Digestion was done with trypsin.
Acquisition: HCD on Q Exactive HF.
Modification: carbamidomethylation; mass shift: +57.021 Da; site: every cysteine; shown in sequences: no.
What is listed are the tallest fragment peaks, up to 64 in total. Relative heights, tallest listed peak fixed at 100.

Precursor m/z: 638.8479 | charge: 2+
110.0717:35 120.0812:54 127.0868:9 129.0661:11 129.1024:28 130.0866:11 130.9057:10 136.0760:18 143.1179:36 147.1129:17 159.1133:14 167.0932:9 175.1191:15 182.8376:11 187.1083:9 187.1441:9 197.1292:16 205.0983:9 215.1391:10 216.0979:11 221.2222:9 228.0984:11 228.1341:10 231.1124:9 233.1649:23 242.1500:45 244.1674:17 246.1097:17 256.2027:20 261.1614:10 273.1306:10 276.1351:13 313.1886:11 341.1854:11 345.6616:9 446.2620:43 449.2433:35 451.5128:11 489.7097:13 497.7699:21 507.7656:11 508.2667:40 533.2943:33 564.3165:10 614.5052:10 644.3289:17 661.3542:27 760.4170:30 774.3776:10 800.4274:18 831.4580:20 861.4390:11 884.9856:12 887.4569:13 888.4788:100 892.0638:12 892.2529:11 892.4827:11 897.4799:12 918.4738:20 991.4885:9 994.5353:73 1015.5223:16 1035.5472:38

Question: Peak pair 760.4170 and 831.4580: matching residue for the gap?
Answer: A gap of 71.0410 fits alanine (A), residue mass 71.0371.

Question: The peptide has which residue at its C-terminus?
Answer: That is lysine (K).

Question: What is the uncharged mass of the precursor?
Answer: The value is 1275.681 Da, the product of (m/z − 1.00728) and 2.

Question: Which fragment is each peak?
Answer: 147.1129 = y(1) | 446.2620 = y(4) | 533.2943 = y(5) | 661.3542 = y(6) | 760.4170 = y(7) | 831.4580 = y(8) | 888.4788 = y(9) | 1035.5472 = y(10) | 129.0661 = b(2) | 242.1500 = b(3) | 129.1024 = y(1)-18 | 130.0866 = y(1)-17 | 644.3289 = y(6)-17 | 228.1341 = int GAV | 276.1351 = int FGA | 120.0812 = imm(F)

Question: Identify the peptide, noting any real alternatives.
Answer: GALFGAVQSPTTK
Confidence: confident